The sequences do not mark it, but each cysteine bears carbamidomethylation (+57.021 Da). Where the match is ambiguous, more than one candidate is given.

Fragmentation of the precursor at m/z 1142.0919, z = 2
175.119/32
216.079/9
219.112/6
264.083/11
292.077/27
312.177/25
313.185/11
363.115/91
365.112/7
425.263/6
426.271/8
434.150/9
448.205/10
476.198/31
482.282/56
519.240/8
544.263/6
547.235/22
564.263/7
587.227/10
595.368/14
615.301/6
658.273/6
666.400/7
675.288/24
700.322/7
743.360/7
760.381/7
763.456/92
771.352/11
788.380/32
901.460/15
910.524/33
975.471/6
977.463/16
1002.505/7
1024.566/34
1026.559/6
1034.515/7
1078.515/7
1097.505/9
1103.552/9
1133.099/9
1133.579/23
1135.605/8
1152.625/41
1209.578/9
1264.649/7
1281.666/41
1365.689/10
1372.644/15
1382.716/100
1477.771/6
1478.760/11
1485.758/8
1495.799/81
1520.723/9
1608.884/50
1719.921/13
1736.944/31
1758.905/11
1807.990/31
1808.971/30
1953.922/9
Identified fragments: 175.119 is y1, 312.177 is y2, 425.263 is y3, 482.282 is y4, 595.368 is y5, 666.400 is y6, 763.456 is y7, 910.524 is y8, 1024.566 is y9, 1152.625 is y10, 1281.666 is y11, 1382.716 is y12, 1495.799 is y13, 1608.884 is y14, 1736.944 is y15, 1807.990 is y16, 292.077 is b2, 363.115 is b3, 476.198 is b4, 547.235 is b5, 675.288 is b6, 788.380 is b7, 901.460 is b8, 1002.505 is b9, 1520.723 is b13, 1135.605 is y10-NH3, 1264.649 is y11-NH3, 1365.689 is y12-NH3, 1478.760 is y13-NH3, 1719.921 is y15-NH3, 658.273 is b6-NH3, 771.352 is b7-NH3, 264.083 is a2, 448.205 is a4, 519.240 is a5, 760.381 is a7, 1133.579 is precursor-NH3(2+), 313.185 is int LAQ, 426.271 is int LAQL
Peptide matches:
- CMALAQLLTEQNFPAIGIHR, probability 99%
PTMs: only the fixed ones | Chemical formula: C100H163N29O28S2 | Monoisotopic mass: 2282.1664 Da | Mass error: +1.3 ppm | Share of listed intensity explained: 82% | Backbone bonds with an ion: 18 of 19 | Measured neutral mass: 2282.169 Da | Stretches of unproven order: C1-M2

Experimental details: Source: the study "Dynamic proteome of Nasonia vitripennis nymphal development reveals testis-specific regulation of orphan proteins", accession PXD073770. The sample material stems from Nasonia vitripennis. Tissues crushed in liquid nitrogen, lysed in PBS with 0.1% SDS and protease inhibitors; 15 µg short-run SDS-PAGE, single band in-gel reduced, alkylated, trypsin-digested; label-free nanoLC-MS/MS on Q Exactive HF. The protein sample was treated with trypsin for digestion. The spectra were recorded on Q Exactive HF.